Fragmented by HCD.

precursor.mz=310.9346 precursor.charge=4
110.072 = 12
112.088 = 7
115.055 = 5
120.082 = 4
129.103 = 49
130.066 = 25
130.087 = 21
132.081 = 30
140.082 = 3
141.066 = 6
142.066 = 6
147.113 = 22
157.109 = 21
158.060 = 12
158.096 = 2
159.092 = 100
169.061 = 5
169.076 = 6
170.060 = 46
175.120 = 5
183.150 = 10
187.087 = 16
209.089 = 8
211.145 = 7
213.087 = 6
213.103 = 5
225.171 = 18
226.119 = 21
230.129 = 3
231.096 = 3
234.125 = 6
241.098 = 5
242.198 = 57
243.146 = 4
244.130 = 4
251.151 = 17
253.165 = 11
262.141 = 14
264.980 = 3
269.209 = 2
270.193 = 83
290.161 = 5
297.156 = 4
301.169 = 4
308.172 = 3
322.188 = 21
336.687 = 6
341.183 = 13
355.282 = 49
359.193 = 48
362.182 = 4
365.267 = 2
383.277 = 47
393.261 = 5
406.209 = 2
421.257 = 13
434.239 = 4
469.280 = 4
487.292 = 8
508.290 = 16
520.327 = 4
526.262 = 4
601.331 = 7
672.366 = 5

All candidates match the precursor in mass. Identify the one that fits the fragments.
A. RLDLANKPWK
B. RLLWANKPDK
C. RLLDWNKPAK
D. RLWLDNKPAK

The answer is B, RLLWANKPDK.

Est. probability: 99%
What each peak is:
147.113 → y(1)
262.141 → y(2)
359.193 → y(3)
487.292 → y(4)
601.331 → y(5)
301.169 → y(5)^2
672.366 → y(6)
336.687 → y(6)^2
270.193 → b(2)
383.277 → b(3)
129.103 → y(1)-18
130.087 → y(1)-17
244.130 → y(2)-18
341.183 → y(3)-18
469.280 → y(4)-18
253.165 → b(2)-17
365.267 → b(3)-18
242.198 → a(2)
355.282 → a(3)
213.087 → int. PD
243.146 → int. NK
112.088 → Imm-R-17
159.092 → Imm-W